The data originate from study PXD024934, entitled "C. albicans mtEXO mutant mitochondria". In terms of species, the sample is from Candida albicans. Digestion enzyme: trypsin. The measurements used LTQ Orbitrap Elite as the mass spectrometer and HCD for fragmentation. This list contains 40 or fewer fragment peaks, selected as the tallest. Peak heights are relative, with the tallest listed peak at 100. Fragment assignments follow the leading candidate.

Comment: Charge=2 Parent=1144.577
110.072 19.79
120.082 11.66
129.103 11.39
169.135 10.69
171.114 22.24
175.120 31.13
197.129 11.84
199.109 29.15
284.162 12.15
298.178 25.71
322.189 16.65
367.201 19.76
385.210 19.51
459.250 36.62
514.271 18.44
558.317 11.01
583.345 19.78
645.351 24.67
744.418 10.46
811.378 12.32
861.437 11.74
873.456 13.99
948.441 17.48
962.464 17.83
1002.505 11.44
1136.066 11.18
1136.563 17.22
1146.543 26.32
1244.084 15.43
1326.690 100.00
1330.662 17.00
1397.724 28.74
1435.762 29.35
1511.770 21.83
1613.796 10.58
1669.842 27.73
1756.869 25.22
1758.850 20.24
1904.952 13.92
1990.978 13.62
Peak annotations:
- 110.07: Imm-H
- 120.08: Imm-F
- 169.14: int PV-CO
- 171.11: a2
- 175.12: y1
- 197.13: int PV
- 199.11: b2
- 284.16: int PVS
- 298.18: b3
- 322.19: y2
- 367.20: b4-H2O
- 385.21: b4
- 459.25: y3
- 514.27: b5-H2O
- 558.32: y4
- 645.35: y5
- 744.42: y6
- 873.46: y7
- 962.46: b10
- 1002.51: y8
- 1136.07: prec-NH3++
- 1136.56: prec-NH3++ M+1
- 1326.69: y11
- 1397.72: y12
- 1511.77: y13
- 1669.84: y15
- 1756.87: y16
- 1990.98: y18
Peptide: TPVSFSGTNAPLNEEVSVHFR
Conf.: confident
Modified residues: none
Elemental formula: C101H154N28O33
Theoretical neutral mass: 2287.1233 Da
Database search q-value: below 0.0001
Protein match: Probable circularly permuted 1,3-beta-glucanase PGA52 (PGA52, Q59L72)
Residues: 57-77
Organism: Candida albicans